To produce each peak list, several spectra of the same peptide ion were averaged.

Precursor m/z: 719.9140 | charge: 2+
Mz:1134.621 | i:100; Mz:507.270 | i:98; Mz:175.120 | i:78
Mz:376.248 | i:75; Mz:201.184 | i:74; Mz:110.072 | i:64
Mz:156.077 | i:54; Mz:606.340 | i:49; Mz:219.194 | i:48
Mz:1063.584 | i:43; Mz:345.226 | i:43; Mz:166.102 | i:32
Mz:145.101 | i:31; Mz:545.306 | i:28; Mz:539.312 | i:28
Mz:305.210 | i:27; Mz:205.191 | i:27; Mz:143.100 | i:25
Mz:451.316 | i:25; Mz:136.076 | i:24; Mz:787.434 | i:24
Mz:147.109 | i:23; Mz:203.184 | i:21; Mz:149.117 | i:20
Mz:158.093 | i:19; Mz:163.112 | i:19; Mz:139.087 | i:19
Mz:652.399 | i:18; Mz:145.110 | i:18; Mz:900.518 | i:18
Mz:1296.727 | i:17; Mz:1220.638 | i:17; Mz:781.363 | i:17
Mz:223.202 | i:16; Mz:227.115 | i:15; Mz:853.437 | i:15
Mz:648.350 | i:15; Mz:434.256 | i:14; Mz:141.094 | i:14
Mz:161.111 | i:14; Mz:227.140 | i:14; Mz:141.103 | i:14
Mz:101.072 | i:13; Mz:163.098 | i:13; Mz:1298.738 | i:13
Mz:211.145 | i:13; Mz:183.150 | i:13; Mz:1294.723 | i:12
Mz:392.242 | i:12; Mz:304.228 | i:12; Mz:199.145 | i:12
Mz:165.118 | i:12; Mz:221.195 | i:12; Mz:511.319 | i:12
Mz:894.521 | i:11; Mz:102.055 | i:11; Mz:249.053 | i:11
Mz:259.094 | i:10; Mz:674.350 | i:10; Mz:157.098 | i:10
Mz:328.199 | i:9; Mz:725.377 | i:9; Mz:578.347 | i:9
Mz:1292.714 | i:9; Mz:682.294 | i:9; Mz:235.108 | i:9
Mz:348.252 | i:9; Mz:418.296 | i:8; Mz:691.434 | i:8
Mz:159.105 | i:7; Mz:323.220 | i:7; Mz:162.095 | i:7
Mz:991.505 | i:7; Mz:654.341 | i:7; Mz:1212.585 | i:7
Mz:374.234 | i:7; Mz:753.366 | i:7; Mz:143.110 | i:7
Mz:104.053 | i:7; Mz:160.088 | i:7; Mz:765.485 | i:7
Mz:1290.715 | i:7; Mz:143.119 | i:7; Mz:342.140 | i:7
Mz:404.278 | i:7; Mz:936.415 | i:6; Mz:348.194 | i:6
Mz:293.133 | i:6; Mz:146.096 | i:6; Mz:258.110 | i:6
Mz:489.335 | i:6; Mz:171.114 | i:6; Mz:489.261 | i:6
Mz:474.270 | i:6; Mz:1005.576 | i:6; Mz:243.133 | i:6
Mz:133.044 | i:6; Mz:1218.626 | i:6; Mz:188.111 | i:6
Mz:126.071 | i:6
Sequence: [iTRAQ8plex]-AYILEAEGIR
Confidence: 99%
PTMs: an iTRAQ 8-plex tag on the N-terminus | Elemental formula: C58[13C]7H107N16[15N]O19 | Calculated monoisotopic mass: 1437.8134 Da | Backbone bonds with an ion: 8 of 9 | Protein: Protein QmcA (qmcA, P0AA53) | Protein's organism: Escherichia coli | Stretches of unproven order: G8-I9
Annotated peaks:
  175.120 y1
  376.248 b1
  1063.584 y9
  345.226 y3
  545.306 y5
  539.312 b2
  305.210 intact tag
  136.076 immonium Y
  787.434 y7
  158.093 y1-NH3
  652.399 b3
  900.518 y8
  511.319 a2
  894.521 b5
  102.055 immonium E
  674.350 y6
  328.199 y3-NH3
  348.252 a1
  765.485 b4
  258.110 internal AEG
  474.270 y4

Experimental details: The sample was sourced from Escherichia coli. The fragments were produced by HCD.